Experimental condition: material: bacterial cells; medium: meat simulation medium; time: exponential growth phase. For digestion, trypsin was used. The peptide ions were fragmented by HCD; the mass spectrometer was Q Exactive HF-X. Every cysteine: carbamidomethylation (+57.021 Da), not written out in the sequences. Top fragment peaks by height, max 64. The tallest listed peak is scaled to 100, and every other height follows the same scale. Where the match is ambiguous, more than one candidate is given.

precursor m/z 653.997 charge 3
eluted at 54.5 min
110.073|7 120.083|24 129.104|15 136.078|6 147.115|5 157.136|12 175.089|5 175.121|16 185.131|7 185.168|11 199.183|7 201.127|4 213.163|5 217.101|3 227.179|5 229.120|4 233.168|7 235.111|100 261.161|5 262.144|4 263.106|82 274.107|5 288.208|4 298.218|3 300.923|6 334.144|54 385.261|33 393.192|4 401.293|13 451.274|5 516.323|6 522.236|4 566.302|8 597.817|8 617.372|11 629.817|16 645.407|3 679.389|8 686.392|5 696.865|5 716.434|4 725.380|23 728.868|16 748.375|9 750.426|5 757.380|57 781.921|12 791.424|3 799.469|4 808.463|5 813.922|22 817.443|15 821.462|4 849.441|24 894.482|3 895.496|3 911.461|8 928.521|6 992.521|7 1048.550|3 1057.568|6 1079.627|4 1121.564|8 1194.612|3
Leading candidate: DFALGPTHEEM(ox)VTDLLR, 99%
Calculated monoisotopic mass: 1958.9408 Da
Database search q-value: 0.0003
Measured neutral mass: 1958.969 Da
Residues whose order the peaks leave open: D1-F2, P6-T7, E10-M11
Labelled peaks: 175.121 is y1 | 288.208 is y2 | 401.293 is y3 | 516.323 is y4 | 617.372 is y5 | 716.434 is y6 | 992.521 is y8 | 1121.564 is y9 | 629.817 is y10 2+ | 728.868 is y12 2+ | 757.380 is y13 2+ | 813.922 is y14 2+ | 849.441 is y15 2+ | 263.106 is b2 | 334.144 is b3 | 928.521 is y8-CH4SO | 1057.568 is y9-CH4SO | 597.817 is y10-CH4SO 2+ | 696.865 is y12-CH4SO 2+ | 725.380 is y13-CH4SO 2+ | 748.375 is y13-H2O 2+ | 781.921 is y14-CH4SO 2+ | 817.443 is y15-CH4SO 2+ | 235.111 is a2 | 157.136 is int AL-CO | 185.131 is int AL | 199.183 is int LL-CO | 201.127 is int VT | 227.179 is int LL | 229.120 is int DL | 393.192 is int GPTH | 110.073 is imm H | 120.083 is imm F